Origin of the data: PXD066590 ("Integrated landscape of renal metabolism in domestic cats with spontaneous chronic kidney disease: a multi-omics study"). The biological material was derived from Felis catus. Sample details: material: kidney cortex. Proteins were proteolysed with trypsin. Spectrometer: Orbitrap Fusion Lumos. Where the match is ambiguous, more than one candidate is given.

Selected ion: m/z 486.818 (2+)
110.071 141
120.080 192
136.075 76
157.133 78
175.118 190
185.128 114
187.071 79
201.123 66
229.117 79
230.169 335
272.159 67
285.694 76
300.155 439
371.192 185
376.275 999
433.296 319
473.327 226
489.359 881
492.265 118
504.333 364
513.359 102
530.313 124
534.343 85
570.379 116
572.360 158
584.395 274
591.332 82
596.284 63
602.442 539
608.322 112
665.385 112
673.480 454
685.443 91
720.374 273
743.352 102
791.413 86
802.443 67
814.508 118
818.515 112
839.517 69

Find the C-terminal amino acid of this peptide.
Lysine (K)

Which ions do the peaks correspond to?
internal IA-CO	157.133
internal IA	185.128
b(2)	187.071
internal DI-CO	201.123
internal DI	229.117
cleaved tag	230.169
a(3)	272.159
b(3)	300.155
b(4)	371.192
y(1)	376.275
y(2)	489.359
y(3)	602.442
y(4)	673.480

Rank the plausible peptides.
ADIALLK(+229.16)
Confidence: fairly confident, 95%
Other contenders: none in contention

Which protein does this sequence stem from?
Plasminogen (PLG, A0ABI7ZLQ3), residues 666 to 672; it is shared, with other genes numbering 1.